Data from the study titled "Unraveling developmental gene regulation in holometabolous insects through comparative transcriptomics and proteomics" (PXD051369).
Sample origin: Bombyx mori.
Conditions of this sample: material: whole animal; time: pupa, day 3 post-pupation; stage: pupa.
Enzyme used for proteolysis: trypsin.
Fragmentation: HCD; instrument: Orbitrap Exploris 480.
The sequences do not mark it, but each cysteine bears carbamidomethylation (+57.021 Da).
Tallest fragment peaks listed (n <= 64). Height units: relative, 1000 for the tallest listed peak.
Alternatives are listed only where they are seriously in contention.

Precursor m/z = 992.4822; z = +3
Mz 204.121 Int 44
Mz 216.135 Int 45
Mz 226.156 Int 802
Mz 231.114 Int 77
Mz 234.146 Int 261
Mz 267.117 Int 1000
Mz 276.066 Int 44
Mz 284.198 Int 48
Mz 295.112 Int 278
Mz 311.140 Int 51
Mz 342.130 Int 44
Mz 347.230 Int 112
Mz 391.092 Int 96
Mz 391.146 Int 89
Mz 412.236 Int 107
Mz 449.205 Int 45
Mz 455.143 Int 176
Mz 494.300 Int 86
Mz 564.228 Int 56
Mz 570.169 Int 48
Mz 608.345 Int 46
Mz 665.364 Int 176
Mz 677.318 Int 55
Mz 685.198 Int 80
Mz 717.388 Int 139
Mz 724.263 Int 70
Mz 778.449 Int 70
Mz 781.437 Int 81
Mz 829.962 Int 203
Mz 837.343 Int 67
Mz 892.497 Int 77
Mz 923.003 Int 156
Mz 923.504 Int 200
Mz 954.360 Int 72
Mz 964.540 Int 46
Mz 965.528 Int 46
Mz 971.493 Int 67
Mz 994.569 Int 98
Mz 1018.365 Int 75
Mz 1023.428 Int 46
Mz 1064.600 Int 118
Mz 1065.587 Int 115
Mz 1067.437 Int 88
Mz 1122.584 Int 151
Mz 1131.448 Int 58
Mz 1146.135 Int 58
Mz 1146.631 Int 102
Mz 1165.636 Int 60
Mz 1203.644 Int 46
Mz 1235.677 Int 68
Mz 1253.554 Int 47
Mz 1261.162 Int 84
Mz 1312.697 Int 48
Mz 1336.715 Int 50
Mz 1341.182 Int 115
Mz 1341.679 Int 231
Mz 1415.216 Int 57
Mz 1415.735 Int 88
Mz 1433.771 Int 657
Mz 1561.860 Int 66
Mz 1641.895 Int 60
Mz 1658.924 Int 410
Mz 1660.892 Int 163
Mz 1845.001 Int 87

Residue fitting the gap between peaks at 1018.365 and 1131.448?
The gap is 113.083, which matches leucine or isoleucine (L/I), residue mass 113.084.

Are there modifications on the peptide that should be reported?
Reportable modification: yes; oxidation on M1.

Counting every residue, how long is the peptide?
Peptide length = 25 residues.

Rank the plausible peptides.
M[Oxidation]FCDDYGLLWPKPTIETNLGNFLSK [confident]

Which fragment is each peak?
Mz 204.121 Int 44 ?
Mz 216.135 Int 45 y2-H2O
Mz 226.156 Int 802 int PK
Mz 231.114 Int 77 b2-CH4SO
Mz 234.146 Int 261 y2
Mz 267.117 Int 1000 a2
Mz 276.066 Int 44 int CD
Mz 284.198 Int 48 int GLL
Mz 295.112 Int 278 b2
Mz 311.140 Int 51 ?
Mz 342.130 Int 44 ?
Mz 347.230 Int 112 y3
Mz 391.092 Int 96 int CDD
Mz 391.146 Int 89 b3-CH4SO
Mz 412.236 Int 107 int WPK
Mz 449.205 Int 45 int DYGL
Mz 455.143 Int 176 b3
Mz 494.300 Int 86 y4
Mz 564.228 Int 56 ?
Mz 570.169 Int 48 b4
Mz 608.345 Int 46 y5
Mz 665.364 Int 176 y6
Mz 677.318 Int 55 ?
Mz 685.198 Int 80 b5
Mz 717.388 Int 139 y13(2+)
Mz 724.263 Int 70 ?
Mz 778.449 Int 70 y7
Mz 781.437 Int 81 y14(2+)
Mz 829.962 Int 203 y15(2+)
Mz 837.343 Int 67 ?
Mz 892.497 Int 77 y8
Mz 923.003 Int 156 y16(2+)
Mz 923.504 Int 200 y16(2+) 13C
Mz 954.360 Int 72 ?
Mz 964.540 Int 46 ?
Mz 965.528 Int 46 ?
Mz 971.493 Int 67 ?
Mz 994.569 Int 98 ?
Mz 1018.365 Int 75 b8
Mz 1023.428 Int 46 ?
Mz 1064.600 Int 118 y19(2+)
Mz 1065.587 Int 115 ?
Mz 1067.437 Int 88 ?
Mz 1122.584 Int 151 y10
Mz 1131.448 Int 58 b9
Mz 1146.135 Int 58 y20(2+)
Mz 1146.631 Int 102 y20(2+) 13C
Mz 1165.636 Int 60 ?
Mz 1203.644 Int 46 y21(2+)
Mz 1235.677 Int 68 y11
Mz 1253.554 Int 47 ?
Mz 1261.162 Int 84 y22(2+)
Mz 1312.697 Int 48 ?
Mz 1336.715 Int 50 y12
Mz 1341.182 Int 115 y23(2+)
Mz 1341.679 Int 231 y23(2+) 13C
Mz 1415.216 Int 57 ?
Mz 1415.735 Int 88 ?
Mz 1433.771 Int 657 y13
Mz 1561.860 Int 66 y14
Mz 1641.895 Int 60 y15-NH3
Mz 1658.924 Int 410 y15
Mz 1660.892 Int 163 ?
Mz 1845.001 Int 87 y16